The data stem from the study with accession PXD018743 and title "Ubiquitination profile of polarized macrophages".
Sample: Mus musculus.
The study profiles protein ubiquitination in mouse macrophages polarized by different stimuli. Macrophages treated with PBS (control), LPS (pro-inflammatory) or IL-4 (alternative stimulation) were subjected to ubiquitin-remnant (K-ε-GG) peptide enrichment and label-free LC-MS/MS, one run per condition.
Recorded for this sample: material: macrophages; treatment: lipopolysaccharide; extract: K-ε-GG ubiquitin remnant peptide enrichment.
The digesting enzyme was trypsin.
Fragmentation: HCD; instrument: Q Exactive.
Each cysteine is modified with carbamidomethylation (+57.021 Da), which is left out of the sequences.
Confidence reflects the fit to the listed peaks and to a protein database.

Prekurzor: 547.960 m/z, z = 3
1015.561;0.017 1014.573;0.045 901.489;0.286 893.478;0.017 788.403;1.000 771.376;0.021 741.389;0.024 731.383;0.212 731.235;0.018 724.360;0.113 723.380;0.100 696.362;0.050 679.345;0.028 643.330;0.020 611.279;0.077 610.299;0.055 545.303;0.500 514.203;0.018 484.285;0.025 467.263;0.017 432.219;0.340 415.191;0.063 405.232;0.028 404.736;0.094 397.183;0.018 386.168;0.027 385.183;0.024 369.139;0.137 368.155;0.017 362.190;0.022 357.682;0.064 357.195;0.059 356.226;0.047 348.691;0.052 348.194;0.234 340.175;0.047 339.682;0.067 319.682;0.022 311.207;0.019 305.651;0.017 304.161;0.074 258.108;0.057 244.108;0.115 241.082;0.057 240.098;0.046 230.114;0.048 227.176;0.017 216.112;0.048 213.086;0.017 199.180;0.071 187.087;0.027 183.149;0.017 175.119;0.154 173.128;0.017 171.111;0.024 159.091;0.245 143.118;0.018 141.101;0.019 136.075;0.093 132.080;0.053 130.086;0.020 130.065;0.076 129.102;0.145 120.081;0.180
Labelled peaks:
143.118 → internal-LG-CO
159.091 → immonium W
171.111 → internal-LG
175.119 → y1
199.180 → internal-LL-CO
216.112 → internal-GW-CO
227.176 → internal-LL
230.114 → a2
240.098 → b2-H2O
241.082 → b2-NH3
244.108 → internal-GW
258.108 → b2
304.161 → y2
305.651 → b4-H2O++
356.226 → internal-K(gg)L
357.682 → y5-NH3++
362.190 → b5-H2O++
368.155 → b3-H2O
369.139 → b3-NH3
386.168 → b3
415.191 → y3-NH3
432.219 → y3
484.285 → internal-QK(gg)L
545.303 → y4
610.299 → b4-H2O
611.279 → b4-NH3
723.380 → b5-H2O
724.360 → b5-NH3
731.383 → y5
741.389 → b5
771.376 → y6-NH3
788.403 → y6
893.478 → b7-H2O
901.489 → y7
1014.573 → y8
Best candidate: QEQK(gg)LLGWLQER
Reliability: 99%
PTMs: a diglycine remnant of ubiquitin on K4; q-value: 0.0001; Protein match: Inositol 1,4,5-trisphosphate receptor-interacting protein-like 2 (Itpripl2, Q3UV16); Protein positions: 354-365; Species: Mus musculus; Precursor neutral mass: 1640.858 Da